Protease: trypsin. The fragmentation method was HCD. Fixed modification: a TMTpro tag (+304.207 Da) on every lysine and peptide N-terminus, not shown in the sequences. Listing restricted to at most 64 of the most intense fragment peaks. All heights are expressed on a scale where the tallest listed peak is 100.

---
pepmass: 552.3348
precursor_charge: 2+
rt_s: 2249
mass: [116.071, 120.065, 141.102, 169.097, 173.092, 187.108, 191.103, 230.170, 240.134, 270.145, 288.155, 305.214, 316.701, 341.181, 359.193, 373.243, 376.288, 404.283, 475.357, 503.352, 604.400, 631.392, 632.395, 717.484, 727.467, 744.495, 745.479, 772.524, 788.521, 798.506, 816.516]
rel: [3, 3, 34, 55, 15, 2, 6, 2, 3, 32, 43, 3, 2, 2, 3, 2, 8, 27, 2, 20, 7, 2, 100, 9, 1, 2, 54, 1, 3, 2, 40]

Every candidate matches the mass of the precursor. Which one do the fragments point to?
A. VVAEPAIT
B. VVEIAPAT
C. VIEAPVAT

Select B (VVEIAPAT). Matched b and y ions per candidate: 3 for A, 9 for B and 3 for C.

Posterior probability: 0.99
Labelled peaks:
120.065 → y1
191.103 → y2
288.155 → y3
359.193 → y4
404.283 → b1
503.352 → b2
632.395 → b3
745.479 → b4
816.516 → b5
173.092 → y2-H2O
270.145 → y3-H2O
341.181 → y4-H2O
727.467 → b4-H2O
798.506 → b5-H2O
376.288 → a1
475.357 → a2
604.400 → a3
717.484 → a4
788.521 → a5
141.102 → int. AP-CO
169.097 → int. AP
240.134 → int. APA
305.214 → cleaved tag